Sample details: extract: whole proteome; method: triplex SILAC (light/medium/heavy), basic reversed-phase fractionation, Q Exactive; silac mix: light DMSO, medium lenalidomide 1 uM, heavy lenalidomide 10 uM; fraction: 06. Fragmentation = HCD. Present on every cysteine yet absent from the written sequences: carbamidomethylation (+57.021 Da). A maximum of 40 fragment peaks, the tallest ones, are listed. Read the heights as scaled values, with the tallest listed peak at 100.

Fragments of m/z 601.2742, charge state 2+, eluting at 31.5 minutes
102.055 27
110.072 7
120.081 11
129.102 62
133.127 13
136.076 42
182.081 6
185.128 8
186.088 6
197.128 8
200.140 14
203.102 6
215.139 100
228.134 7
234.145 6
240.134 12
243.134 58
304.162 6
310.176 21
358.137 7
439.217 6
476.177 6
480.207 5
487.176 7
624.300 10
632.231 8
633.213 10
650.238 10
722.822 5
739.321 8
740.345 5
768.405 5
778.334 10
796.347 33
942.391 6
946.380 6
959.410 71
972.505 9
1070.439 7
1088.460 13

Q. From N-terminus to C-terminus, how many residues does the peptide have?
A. Residue count: 10.

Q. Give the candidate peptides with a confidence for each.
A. LEYGDNAEKY - secure, 99%

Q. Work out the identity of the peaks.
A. E immonium at 102.055, Y immonium at 136.076, y1 at 182.081, int(NA) at 186.088, a2 at 215.139, b2 at 243.134, y2 at 310.176, int(GDNA) at 358.137, y3 at 439.217, y8^2 at 480.207, y5 at 624.300, y6 at 739.321, y7-18 at 778.334, y7 at 796.347, y8-17 at 942.391, y8 at 959.410, y9-18 at 1070.439, y9 at 1088.460